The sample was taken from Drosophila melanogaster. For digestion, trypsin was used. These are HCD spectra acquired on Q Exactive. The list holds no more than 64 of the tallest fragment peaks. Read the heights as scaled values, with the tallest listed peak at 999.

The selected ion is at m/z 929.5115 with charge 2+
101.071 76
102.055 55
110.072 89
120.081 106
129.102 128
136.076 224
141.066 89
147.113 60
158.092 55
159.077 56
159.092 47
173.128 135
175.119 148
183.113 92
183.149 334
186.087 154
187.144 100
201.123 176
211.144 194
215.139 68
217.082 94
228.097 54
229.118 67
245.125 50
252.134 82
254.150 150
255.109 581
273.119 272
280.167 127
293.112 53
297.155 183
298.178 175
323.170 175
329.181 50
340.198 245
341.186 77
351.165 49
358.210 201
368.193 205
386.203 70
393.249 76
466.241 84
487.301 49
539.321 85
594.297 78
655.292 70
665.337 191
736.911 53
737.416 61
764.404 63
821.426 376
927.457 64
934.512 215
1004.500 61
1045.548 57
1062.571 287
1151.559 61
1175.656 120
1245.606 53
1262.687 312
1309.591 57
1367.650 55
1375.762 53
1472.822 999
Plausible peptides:
* GGASIPISIQLGVAQYQR (99%)
Elemental formula: C82H136N24O25 | Theoretical neutral mass: 1857.0108 Da | Mass error: -1.3 ppm | Intensity explained: 73% | Cleavages seen: 14 of 17 | Source protein: Nuclear RNA export factor 2 (nxf2, Q9VV73) | Location: 113-130 | Protein's organism: Drosophila melanogaster
Fragment ions:
imm(Q): 101.071
imm(Y): 136.076
int AS-H2O: 141.066
a3: 158.092
int AS: 159.077
int SI-CO: 173.128
y1: 175.119
int SI-H2O: 183.113
int IP-CO: 183.149
b3: 186.087
int SI: 201.123
int IP: 211.144
a4: 245.125
b4-H2O: 255.109
b4: 273.119
int SIP-H2O: 280.167
int SIP: 298.178
int SIQ: 329.181
a5: 358.210
b5-H2O: 368.193
b5: 386.203
y3: 466.241
int PISIQ: 539.321
y4: 594.297
y5: 665.337
y13++: 736.911
y13++ M+1: 737.416
y6: 764.404
y7: 821.426
y8: 934.512
y9-NH3: 1045.548
y9: 1062.571
y10: 1175.656
y11: 1262.687
y12: 1375.762
y13: 1472.822